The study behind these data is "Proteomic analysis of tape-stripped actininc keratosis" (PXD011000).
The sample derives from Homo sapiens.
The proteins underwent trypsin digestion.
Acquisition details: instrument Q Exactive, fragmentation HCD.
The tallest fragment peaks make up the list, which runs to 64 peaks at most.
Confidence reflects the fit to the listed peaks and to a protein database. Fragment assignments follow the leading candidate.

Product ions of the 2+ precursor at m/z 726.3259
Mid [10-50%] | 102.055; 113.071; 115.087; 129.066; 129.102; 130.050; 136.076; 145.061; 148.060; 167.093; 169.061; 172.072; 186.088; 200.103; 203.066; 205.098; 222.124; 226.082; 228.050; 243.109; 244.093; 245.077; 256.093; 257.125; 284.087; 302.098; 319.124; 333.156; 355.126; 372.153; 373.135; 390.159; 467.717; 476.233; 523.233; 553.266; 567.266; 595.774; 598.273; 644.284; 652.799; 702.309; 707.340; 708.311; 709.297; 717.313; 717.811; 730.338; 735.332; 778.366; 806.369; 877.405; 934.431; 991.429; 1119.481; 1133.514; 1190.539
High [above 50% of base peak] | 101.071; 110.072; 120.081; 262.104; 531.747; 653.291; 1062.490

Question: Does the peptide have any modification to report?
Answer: None to report.

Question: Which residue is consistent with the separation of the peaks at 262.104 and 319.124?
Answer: Observed 57.020, residue mass 57.021, matched to glycine (G).

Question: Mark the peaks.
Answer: 148.060 is y1; 262.104 is y2; 319.124 is y3; 390.159 is y4; 717.313 is y8; 991.429 is y10; 1119.481 is y12; 205.098 is b2; 333.156 is b3; 598.273 is b6; 735.332 is b7; 806.369 is b8; 877.405 is b9; 934.431 is b10; 467.717 is b10 2+; 1062.490 is b11; 531.747 is b11 2+; 1133.514 is b12; 567.266 is b12 2+; 1190.539 is b13; 595.774 is b13 2+; 652.799 is b14 2+; 130.050 is y1-H2O; 244.093 is y2-H2O; 245.077 is y2-NH3; 302.098 is y3-NH3; 372.153 is y4-H2O; 373.135 is y4-NH3; 523.233 is b11-NH3 2+; 644.284 is b14-NH3 2+; 707.340 is a7; 717.811 is precursor-NH3 2+; 129.066 is int GA; 172.072 is int GN; 186.088 is int GQ; 200.103 is int QA; 243.109 is int GQG; 257.125 is int QGA; 101.071 is imm Q; 102.055 is imm E; 110.072 is imm H; 120.081 is imm F

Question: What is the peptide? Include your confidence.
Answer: FGQGAHHAAGQAGNE
Probability correct: 99%
Alternatives: -

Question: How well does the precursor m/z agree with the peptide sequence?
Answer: With a calculated m/z of 726.3242, the error comes to +2.4 ppm.